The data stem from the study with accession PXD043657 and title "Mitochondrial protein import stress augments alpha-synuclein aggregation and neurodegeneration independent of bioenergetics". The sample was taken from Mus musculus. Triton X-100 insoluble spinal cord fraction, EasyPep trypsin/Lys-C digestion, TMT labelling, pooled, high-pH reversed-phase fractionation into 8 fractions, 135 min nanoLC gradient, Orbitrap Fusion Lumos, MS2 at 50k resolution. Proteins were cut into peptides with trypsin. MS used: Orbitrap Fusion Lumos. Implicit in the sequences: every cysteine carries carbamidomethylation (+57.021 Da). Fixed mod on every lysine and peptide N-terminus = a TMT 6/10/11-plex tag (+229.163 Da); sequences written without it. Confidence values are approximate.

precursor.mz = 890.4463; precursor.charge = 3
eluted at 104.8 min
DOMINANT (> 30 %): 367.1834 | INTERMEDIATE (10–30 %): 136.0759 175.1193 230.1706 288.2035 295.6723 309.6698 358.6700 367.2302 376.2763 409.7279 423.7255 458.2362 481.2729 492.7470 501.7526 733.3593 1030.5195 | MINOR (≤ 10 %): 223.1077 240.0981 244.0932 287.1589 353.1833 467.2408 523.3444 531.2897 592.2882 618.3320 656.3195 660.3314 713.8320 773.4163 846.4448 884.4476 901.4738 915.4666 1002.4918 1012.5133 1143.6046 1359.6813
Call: HNHDLSSYQDTIQQLENELR
Estimated confidence: 99%
Also possible: none found
Mods: only the fixed ones
Chemical formula: C110[13C]4H178N33[15N]O40
Precursor mass error: +4.7 ppm
Intensity explained: 78%
Protein's organism: Mus musculus
Labelled peaks: 367.1834 b4^2+ | 175.1193 y1 | 733.3593 b4 | 230.1706 cleaved tag | 423.7255 b5^2+ | 136.0759 Imm-Y | 481.2729 b2 | 288.2035 y2 | 358.6700 b4-NH3^2+ | 501.7526 b7-H2O^2+ | 309.6698 b3^2+ | 367.2302 b1 | 458.2362 b6-H2O^2+ | 531.2897 y4 | 773.4163 y6 | 618.3320 b3 | 467.2408 b6^2+ | 660.3314 y5 | 846.4448 b5 | 1012.5133 y8-NH3 | 1002.4918 b7-H2O | 901.4738 y7 | 915.4666 b6-H2O | 884.4476 p-H2O^3+ | 244.0932 internal-QD | 592.2882 b8^2+ | 713.8320 b10^2+ | 656.3195 b9^2+